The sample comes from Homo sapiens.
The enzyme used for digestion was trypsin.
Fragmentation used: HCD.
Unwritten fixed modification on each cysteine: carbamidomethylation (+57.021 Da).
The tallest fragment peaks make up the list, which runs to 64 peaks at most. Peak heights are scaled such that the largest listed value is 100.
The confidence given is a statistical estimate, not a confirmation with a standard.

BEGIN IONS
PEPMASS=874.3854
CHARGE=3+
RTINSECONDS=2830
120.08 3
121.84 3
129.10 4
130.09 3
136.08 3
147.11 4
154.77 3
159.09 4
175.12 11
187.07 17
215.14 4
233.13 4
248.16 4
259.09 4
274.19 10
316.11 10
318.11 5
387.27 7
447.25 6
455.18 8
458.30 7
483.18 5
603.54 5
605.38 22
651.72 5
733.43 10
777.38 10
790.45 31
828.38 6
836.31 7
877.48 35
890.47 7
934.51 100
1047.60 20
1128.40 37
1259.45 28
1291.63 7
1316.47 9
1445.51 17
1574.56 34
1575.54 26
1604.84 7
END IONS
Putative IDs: {"[Gln->pyro-Glu]-QEDVEDHYEMGEELGSGQFAIVR": "secure"}
Modified residues: cyclisation to pyroglutamate on the N-terminus
Chemical formula: C112H165N29O42S
Theoretical neutral mass: 2620.1388 Da
Cleavages seen: 16 of 22
From protein: Death-associated protein kinase 3 (DAPK3, O43293)
Protein's organism: Homo sapiens
Residues the ladder does not order: Q1-V4, E5-H7, Y8-E9
Annotated peaks:
  175.12 y1
  274.19 y2
  387.27 y3
  458.30 y4
  605.38 y5
  733.43 y6
  790.45 y7
  877.48 y8
  934.51 y9
  1047.60 y10
  455.18 b4
  836.31 b7
  1128.40 b9
  1259.45 b10
  1316.47 b11
  1445.51 b12
  1574.56 b13
  187.07 int GE
  259.09 int EE
  316.11 int GEE
  318.11 int EMG
  120.08 immonium F
  136.08 immonium Y